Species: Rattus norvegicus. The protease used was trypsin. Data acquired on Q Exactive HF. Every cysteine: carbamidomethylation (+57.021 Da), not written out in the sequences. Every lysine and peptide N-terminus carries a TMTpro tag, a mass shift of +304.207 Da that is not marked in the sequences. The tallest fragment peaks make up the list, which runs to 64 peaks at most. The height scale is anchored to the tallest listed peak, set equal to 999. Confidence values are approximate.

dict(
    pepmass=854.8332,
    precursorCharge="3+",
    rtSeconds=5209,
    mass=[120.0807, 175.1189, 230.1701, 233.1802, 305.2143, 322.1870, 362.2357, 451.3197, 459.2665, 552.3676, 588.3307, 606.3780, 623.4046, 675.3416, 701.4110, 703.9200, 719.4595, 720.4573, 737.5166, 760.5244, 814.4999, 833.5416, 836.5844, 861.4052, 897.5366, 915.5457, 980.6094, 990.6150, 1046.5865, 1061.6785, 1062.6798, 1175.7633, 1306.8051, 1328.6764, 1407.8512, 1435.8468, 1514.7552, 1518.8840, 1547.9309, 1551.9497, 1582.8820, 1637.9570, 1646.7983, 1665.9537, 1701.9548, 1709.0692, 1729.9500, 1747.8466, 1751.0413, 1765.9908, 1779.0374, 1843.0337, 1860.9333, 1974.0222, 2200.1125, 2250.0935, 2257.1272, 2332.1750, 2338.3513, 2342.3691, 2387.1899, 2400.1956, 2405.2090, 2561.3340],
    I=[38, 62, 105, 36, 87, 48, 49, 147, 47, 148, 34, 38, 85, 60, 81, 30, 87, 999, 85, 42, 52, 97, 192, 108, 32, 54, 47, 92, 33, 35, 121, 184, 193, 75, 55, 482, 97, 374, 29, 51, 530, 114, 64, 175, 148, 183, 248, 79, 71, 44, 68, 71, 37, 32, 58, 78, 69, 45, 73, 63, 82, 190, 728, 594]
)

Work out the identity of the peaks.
{"imm(F)": 120.0807, "tag ion": 305.2143, "y1": 451.3197, "y2": 552.3676, "y3-NH3": 606.3780, "y3": 623.4046, "y4": 720.4573, "b1": 737.5166, "y5": 833.5416, "b2": 836.5844, "y6": 980.6094, "b4": 1062.6798, "b5": 1175.7633, "b6": 1306.8051, "a7": 1407.8512, "b7": 1435.8468, "b8-CH4SO": 1518.8840, "b8": 1582.8820, "b9-CH4SO": 1665.9537, "a9": 1701.9548, "b9": 1729.9500, "b10-CH4SO": 1779.0374, "b10": 1843.0337}

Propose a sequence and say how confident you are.
KVPELMEM(ox)FLPATK, confident, 99%

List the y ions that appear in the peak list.
y1, y2, y3, y4, y5 and y6.

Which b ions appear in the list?
b1, b2, b4, b5, b6, b7, b8, b9 and b10.